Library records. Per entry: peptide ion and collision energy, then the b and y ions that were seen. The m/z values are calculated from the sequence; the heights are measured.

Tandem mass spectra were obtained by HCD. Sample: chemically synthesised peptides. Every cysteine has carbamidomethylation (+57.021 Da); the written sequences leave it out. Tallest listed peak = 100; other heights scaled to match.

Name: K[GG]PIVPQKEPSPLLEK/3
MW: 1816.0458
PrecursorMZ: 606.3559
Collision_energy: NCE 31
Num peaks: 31
147.113 13 y1
276.155 6 y2
300.192 2 y5²⁺
325.205 3 b5²⁺
340.198 8 b2
389.239 8 y3
392.234 13 y7²⁺
453.282 19 b3
502.324 1 y4
517.803 47 b8²⁺
520.803 6 y9²⁺
552.350 51 b4
566.330 1 b9²⁺
599.376 21 y5
609.846 4 b10²⁺
633.359 27 y11²⁺
649.403 6 b5
682.893 7 y12²⁺
686.408 8 y6
714.914 5 b12²⁺
739.435 2 y13²⁺
771.456 4 b13²⁺
777.462 30 b6
783.461 100 y7
787.961 20 y14²⁺
835.977 3 b14²⁺
905.557 3 b7
912.504 19 y8
1034.599 3 b8
1040.599 12 y9
1265.710 6 y11

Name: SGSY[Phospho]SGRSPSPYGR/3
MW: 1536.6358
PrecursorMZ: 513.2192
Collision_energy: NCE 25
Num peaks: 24
145.061 20 b2
232.093 6 b3
246.632 9 y4²⁺
338.674 4 y6²⁺
382.190 2 y7²⁺
388.142 4 b7²⁺
395.204 3 y3
431.658 5 b8²⁺
460.241 2 y8²⁺
475.122 3 b4
480.185 2 b9²⁺
488.752 17 y9²⁺
492.257 25 y4
523.701 6 b10²⁺
532.268 52 y10²⁺
579.289 5 y5
653.782 52 y11²⁺
676.341 8 y6
697.298 100 y12²⁺
725.809 40 y13²⁺
763.373 4 y7
775.277 2 b7
862.309 2 b8
1046.394 2 b10

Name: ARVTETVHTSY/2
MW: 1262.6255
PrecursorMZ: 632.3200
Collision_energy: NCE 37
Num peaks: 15
182.081 9 y1
228.146 6 b2
269.113 10 y2
327.214 1 b3
329.680 2 b6²⁺
370.161 1 y3
428.262 2 b4
447.743 24 b8²⁺
498.267 14 b9²⁺
507.220 6 y4
541.783 7 b10²⁺
557.304 14 b5
658.352 40 b6
757.420 100 b7
894.479 9 b8

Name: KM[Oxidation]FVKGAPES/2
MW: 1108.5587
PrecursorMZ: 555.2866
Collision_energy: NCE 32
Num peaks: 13
106.050 7 y1
235.092 3 y2
276.138 12 b2
332.145 100 y3
403.182 4 y4
438.244 18 b8²⁺
502.765 25 b9²⁺
522.274 14 b4
588.299 30 y6
687.367 6 y7
778.428 41 b7
834.436 37 y8
981.471 26 y9

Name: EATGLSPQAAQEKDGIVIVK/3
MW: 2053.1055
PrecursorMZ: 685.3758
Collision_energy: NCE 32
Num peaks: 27
147.113 12 y1
201.087 17 b2
246.181 20 y2
302.135 2 b3
359.156 2 b4
359.265 11 y3
458.334 6 y4
472.240 3 b5
559.272 1 b6
600.353 4 y11²⁺
628.439 8 y6
635.872 10 y12²⁺
699.901 7 y13²⁺
743.466 6 y7
748.428 100 y14²⁺
791.944 74 y15²⁺
848.486 8 y16²⁺
871.561 6 y8
876.996 16 y17²⁺
927.520 13 y18²⁺
954.507 2 b19²⁺
1000.604 6 y9
1128.662 6 y10
1199.699 8 y11
1270.737 8 y12
1398.795 1 y13
1495.848 3 y14

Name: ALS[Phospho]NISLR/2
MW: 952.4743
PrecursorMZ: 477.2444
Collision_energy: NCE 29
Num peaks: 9
175.119 23 y1
185.128 31 b2
288.203 16 y2
352.127 7 b3
375.235 100 y3
466.170 4 b4
488.319 36 y4
602.362 35 y5
769.360 54 y6

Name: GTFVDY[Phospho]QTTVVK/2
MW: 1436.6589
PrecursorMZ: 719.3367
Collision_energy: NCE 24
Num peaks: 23
147.113 13 y1
159.076 3 b2
246.181 17 y2
306.145 24 b3
345.250 7 y3
405.213 15 b4
446.297 7 y4
517.234 3 y8²⁺
520.240 5 b5
547.345 8 y5
566.768 39 y9²⁺
640.302 60 y10²⁺
675.404 11 y6
690.826 4 y11²⁺
763.270 3 b6
891.328 2 b7
918.433 22 y7
1033.460 100 y8
1093.424 2 b9
1132.529 46 y9
1192.492 3 b10
1279.597 6 y10
1291.561 2 b11

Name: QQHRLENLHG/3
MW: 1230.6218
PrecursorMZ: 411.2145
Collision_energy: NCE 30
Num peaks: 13
213.098 90 y2
257.124 7 b2
326.182 14 y3
396.709 4 b6²⁺
419.730 34 y7²⁺
440.225 11 y4
453.731 13 b7²⁺
488.260 100 y8²⁺
510.273 8 b8²⁺
552.289 12 y9²⁺
569.268 11 y5
682.352 10 y6
906.454 6 b7

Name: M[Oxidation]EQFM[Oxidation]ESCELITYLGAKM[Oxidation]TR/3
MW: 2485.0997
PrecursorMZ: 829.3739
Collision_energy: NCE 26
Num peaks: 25
175.119 2 y1
277.085 11 b2
340.181 1 y6²⁺
396.723 3 y7²⁺
405.144 14 b3
478.255 1 y8²⁺
528.779 6 y9²⁺
551.297 2 y4
552.212 5 b4
585.321 2 y10²⁺
641.863 4 y11²⁺
679.356 13 y6
699.248 4 b5
706.384 4 y12²⁺
786.400 6 y13²⁺
792.440 6 y7
828.290 2 b6
829.916 100 y14²⁺
894.437 23 y15²⁺
955.503 5 y8
967.955 25 y16²⁺
1041.489 27 y17²⁺
1056.551 10 y9
1105.518 14 y18²⁺
1204.396 2 b9

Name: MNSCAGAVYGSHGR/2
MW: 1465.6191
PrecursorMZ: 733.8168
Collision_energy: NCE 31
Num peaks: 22
175.119 3 y1
232.140 12 y2
246.091 31 b2
333.123 17 b3
369.199 11 y3
456.231 7 y4
493.153 3 b4
513.253 34 y5
564.190 2 b5
567.759 10 y11²⁺
611.275 19 y12²⁺
668.297 8 y13²⁺
676.316 73 y6
692.249 3 b7
775.385 46 y7
846.422 25 y8
903.443 100 y9
974.480 62 y10
1134.511 29 y11
1221.543 40 y12
1235.493 2 b12
1335.586 2 y13